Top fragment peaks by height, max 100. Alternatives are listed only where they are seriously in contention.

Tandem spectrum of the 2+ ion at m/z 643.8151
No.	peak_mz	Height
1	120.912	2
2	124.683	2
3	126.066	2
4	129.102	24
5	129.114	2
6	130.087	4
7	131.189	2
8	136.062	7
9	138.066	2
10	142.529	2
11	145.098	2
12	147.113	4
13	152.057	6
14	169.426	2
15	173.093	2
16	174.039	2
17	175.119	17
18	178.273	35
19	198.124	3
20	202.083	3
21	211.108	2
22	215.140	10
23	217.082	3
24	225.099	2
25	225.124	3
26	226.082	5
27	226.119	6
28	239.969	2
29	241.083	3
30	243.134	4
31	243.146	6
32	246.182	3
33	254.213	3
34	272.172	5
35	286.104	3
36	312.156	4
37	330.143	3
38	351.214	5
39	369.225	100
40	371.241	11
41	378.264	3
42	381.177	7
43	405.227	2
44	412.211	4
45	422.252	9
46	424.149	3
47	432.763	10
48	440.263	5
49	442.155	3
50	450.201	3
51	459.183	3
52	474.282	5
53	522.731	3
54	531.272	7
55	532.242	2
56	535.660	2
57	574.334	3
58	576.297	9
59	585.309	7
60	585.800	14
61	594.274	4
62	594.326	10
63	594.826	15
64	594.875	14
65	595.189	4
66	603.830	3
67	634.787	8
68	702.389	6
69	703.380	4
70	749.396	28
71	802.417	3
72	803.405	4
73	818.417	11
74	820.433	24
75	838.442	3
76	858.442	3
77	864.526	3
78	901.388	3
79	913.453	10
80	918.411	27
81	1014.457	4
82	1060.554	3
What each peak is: 175.119 [y1 +R] | 272.172 [y2 +P] | 369.225 [y3 +P] | 749.396 [y7] | 243.146 [b2 +KN] | 371.241 [b3 +K] | 918.411 [b8] | 351.214 [y3-18] | 818.417 [y8-98] | 1060.554 [y10-98] | 226.119 [b2-17] | 440.263 [b4-98] | 820.433 [b8-98] | 901.388 [b8-17] | 594.826 [p-98(2+)] | 381.177 [internal PPAD] | 129.114 [R immonium]
Sequence: KNKS[+79.9663]PPADPPR (confidence 0.99)
Chemical formula: C52H88N17O19P; Theoretical neutral mass: 1285.6180 Da; Explained intensity: 46%; Backbone bonds with an ion: 6 of 10; Observed mass: 1285.616 Da; Order not fixed by the main ion series: K1-N2, P5-D8

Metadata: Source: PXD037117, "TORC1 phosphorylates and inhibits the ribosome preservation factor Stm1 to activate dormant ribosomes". Organisms in this study: Saccharomyces cerevisiae and Homo sapiens. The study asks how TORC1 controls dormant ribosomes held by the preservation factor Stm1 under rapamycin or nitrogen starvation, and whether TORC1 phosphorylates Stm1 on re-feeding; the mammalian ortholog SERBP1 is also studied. Experimental condition: extract: phosphopeptides (Fe(III)-IMAC enrichment). Data acquired on Orbitrap Fusion Lumos.